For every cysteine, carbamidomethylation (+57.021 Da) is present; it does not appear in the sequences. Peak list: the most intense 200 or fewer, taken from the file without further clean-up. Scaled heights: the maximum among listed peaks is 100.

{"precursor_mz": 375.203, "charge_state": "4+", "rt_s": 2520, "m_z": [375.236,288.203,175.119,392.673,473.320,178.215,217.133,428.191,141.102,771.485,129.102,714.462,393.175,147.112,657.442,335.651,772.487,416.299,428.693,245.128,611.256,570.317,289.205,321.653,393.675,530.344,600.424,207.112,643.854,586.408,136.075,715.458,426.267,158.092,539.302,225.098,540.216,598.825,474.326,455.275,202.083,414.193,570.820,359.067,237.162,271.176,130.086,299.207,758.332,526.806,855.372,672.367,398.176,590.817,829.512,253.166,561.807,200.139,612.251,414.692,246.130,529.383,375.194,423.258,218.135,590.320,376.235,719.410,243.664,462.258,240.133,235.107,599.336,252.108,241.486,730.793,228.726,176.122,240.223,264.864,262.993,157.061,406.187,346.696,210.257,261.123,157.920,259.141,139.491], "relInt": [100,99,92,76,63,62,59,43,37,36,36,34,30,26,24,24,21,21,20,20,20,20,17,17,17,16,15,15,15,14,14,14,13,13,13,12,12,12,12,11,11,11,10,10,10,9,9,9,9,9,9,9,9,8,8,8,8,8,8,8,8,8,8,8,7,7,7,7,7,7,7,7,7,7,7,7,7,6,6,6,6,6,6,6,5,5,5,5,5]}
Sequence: PFSNSHNALK(+114.04)LR
P(correct): 99%
Could also be: n/a
PTMs: a diglycine remnant of ubiquitin on K10
Formula: C65H104N22O19
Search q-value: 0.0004
Protein's organism: Homo sapiens
Observed mass: 1496.783 Da
Labelled peaks:
158.092: y1-NH3
175.119: y1
176.122: y1 isotope
217.133: a2
218.135: a2 isotope
245.128: b2
246.130: b2 isotope
271.176: y2-NH3
288.203: y2
289.205: y2 isotope
335.651: b6 2+
392.673: b7 2+
393.175: b7 2+ isotope
393.675: b7 2+ 2nd isotope
428.191: b8 2+
428.693: b8 2+ isotope
526.806: y8 2+
530.344: y3
714.462: y5
855.372: b8

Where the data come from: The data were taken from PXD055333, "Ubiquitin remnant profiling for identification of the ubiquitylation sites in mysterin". The sample is from Homo sapiens. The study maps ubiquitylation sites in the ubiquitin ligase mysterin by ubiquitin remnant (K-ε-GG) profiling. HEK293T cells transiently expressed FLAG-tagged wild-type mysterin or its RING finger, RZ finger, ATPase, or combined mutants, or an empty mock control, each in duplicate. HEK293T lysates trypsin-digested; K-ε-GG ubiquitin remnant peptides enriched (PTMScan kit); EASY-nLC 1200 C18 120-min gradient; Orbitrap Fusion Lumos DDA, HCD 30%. The sample: strain: HEK293T; material: cells; genotype: mysterin RING finger mutant (H4014N) overexpression; extract: K-ε-GG ubiquitin remnant peptide enrichment. The enzyme used for digestion was trypsin. The instrument in this experiment was Orbitrap Fusion Lumos; ions were fragmented by HCD.